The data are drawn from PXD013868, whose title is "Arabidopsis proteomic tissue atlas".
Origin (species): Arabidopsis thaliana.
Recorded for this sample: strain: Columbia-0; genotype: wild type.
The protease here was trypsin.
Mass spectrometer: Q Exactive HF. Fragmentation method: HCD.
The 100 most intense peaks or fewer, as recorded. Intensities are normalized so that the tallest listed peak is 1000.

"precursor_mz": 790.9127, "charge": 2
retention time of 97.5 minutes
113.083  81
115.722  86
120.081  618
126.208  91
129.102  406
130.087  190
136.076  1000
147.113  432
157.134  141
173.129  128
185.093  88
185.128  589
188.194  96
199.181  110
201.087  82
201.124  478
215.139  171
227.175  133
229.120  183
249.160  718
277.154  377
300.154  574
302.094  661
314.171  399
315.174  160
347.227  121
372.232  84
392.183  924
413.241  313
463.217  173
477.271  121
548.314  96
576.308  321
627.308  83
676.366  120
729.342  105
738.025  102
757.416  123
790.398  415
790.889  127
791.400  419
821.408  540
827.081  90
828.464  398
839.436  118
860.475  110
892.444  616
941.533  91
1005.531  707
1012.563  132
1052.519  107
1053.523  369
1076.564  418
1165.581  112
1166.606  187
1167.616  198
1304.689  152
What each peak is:
* 129.102 = y(1)-H2O
* 130.087 = y(1)-NH3
* 136.076 = immonium Y
* 147.113 = y(1)
* 157.134 = LA-CO internal
* 185.128 = LA internal
* 201.124 = LD-CO internal
* 229.120 = LD internal
* 249.160 = a(2)
* 277.154 = b(2)
* 300.154 = DLA internal
* 392.183 = b(3)
* 413.241 = LDLA internal
* 576.308 = b(5)
* 821.408 = y(7)
* 892.444 = y(8)
* 941.533 = y(9)-CH4SO
* 1005.531 = y(9)
* 1012.563 = y(10)-CH4SO
* 1076.564 = y(10)
* 1304.689 = y(12)
Leading candidate: YLDLALAAM(ox)DELVK (near certain)
Modifications: oxidation on M9
Elemental formula: C71H117N15O23S
Precursor mass error: -3.7 ppm
Matched intensity: 58%
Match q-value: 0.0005
Neutral mass: 1579.811 Da
Residues the ladder does not order: Y1-L2, A8-V13